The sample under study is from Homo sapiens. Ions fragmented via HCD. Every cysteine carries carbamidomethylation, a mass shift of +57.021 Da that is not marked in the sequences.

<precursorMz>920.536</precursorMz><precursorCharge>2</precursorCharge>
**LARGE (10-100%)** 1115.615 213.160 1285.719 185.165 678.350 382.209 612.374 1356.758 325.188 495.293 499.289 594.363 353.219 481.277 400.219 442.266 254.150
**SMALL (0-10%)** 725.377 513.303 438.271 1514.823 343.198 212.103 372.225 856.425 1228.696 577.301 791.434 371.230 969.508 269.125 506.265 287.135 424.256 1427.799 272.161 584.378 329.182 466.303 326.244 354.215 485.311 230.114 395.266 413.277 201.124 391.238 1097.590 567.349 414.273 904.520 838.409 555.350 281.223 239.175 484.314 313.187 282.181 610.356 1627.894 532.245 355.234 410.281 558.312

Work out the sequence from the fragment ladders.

Precursor m/z 920.536, charge 2+, neutral mass 1839.057 Da.

Here is the y series, read from the C-terminus and starting from water plus a proton (19.018):
y(n) 391.238: +372.220 = residues left unassigned
y(n) 506.265: +115.027 = D
y(n) 577.301: +71.036 = A
y(n) 678.350: +101.049 = T
y(n) 791.434: +113.084 = L/I
y(n) 904.520: +113.086 = L/I
y(n) 1115.615: +211.095 = a gap that fits N + P (order open)
y(n) 1228.696: +113.081 = L/I
y(n) 1285.719: +57.023 = G
y(n) 1356.758: +71.039 = A
y(n) 1427.799: +71.041 = A
y(n) 1514.823: +87.024 = S
Step from the last y ion to MH+: 325.24 = residues left unassigned

With a proton (1.007) as the starting point, the b ladder from the N-terminus reads:
b2 213.160: +212.153 = a gap that fits L/I + V (order open)
b3 326.244: +113.084 = L/I
b4 413.277: +87.033 = S
b5 484.314: +71.037 = A
b6 555.350: +71.036 = A
b7 612.374: +57.024 = G

Result: [gap 212.153]LSAAGL[gap 211.095]LLTAD[gap 372.220], incomplete where a mass is shown. Each L may be isoleucine.

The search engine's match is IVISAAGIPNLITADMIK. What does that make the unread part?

212.153 = IV (calculated 212.152)
211.095 = PN (calculated 211.096)
372.220 = MIK (calculated 372.220)
Peptide mass: 1839.054 Da (calculated).

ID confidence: 0.99
Fragment assignments:
  391.238 y3
  506.265 y4
  577.301 y5
  678.350 y6
  791.434 y7
  904.520 y8
  1115.615 y10
  558.312 y10 2+
  1228.696 y11
  1285.719 y12
  1356.758 y13
  1427.799 y14
  1514.823 y15
  213.160 b2
  326.244 b3
  413.277 b4
  484.314 b5
  555.350 b6
  612.374 b7
  395.266 b4-H2O
  466.303 b5-H2O
  594.363 b7-H2O
  185.165 a2
  584.378 a7
  201.124 internal-IS
  212.103 internal-PN
  230.114 internal-SAA
  254.150 internal-ISA-H2O
  272.161 internal-ISA
  287.135 internal-SAAG
  313.187 internal-AAGI
  325.188 internal-IPN
  343.198 internal-ISAA
  371.230 internal-VISA
  382.209 internal-GIPN
  438.271 internal-IPNL
  442.266 internal-NLIT
  610.356 internal-PNLITA